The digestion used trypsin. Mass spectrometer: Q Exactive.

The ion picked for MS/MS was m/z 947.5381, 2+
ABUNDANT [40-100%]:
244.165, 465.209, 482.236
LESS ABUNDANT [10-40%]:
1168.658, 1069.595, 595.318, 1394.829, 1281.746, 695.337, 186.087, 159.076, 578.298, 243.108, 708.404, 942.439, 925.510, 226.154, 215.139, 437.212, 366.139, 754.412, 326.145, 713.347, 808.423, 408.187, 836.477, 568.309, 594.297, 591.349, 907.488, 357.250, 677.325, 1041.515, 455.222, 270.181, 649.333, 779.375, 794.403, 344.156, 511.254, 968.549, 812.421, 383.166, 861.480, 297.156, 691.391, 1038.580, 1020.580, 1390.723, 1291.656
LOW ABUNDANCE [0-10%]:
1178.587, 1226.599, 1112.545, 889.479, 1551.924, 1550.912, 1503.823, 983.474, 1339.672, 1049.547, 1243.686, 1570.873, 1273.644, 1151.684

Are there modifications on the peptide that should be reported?
None.

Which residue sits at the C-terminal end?
That is lysine (K).

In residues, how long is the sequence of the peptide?
Residues: 18.

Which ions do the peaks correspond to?
y2 at 244.165, y3 at 357.250, y5 at 591.349, y6 at 754.412, y8 at 968.549, y9 at 1069.595, y10 at 1168.658, y11 at 1281.746, y12 at 1394.829, y14 at 1550.912, b2 at 159.076, b4 at 344.156, y2-H2O at 226.154, b4-H2O at 326.145, b5-H2O at 383.166, b6-H2O at 482.236, b7-H2O at 595.318, b8-H2O at 708.404, internal GQ at 186.087, internal TL at 215.139, internal GQG at 243.108, internal GVL at 270.181, internal LYYA at 511.254, y14+i at 1551.924

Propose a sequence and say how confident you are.
GTGQGVLLVTTLYYAIPK, probability 99%

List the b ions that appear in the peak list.
b2 and b4.

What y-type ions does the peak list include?
y2, y3, y5, y6, y8, y9, y10, y11, y12 and y14.

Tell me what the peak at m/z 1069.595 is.
mz=1069.595; ion=y9; description=the last 9 residues (TTLYYAIPK), charge 1+